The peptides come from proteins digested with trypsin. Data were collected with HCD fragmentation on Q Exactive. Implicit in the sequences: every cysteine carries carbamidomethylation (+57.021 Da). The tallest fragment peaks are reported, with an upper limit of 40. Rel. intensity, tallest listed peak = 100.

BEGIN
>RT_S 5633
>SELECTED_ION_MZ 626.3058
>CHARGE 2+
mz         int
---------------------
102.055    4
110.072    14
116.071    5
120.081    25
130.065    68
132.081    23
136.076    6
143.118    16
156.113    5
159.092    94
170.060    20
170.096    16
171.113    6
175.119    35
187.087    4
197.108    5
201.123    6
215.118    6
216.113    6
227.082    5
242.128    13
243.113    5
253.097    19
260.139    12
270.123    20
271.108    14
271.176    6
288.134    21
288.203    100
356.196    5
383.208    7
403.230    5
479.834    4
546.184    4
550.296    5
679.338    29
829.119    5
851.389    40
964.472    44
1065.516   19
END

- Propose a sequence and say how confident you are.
  WTLGDEFDIR - high

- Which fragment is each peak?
  E immonium 102.06, F immonium 120.08, int. LG-CO 143.12, W immonium 159.09, int. LG 171.11, y1 175.12, a2 260.14, b2-H2O 270.12, y2-NH3 271.18, b2 288.13, y2 288.20, b3-H2O 383.21, y3 403.23, y4 550.30, y5 679.34, y7 851.39, y8 964.47, y9 1065.52

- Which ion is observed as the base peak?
  m/z 288.203 is labelled y2, which refers to the last 2 residues (IR), charge 1+.

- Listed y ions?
  y1, y2, y3, y4, y5, y7, y8 and y9.

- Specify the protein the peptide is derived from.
  Galectin (Bm2916, A0A0K0J811), residues 115 to 124.

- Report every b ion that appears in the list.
  b2.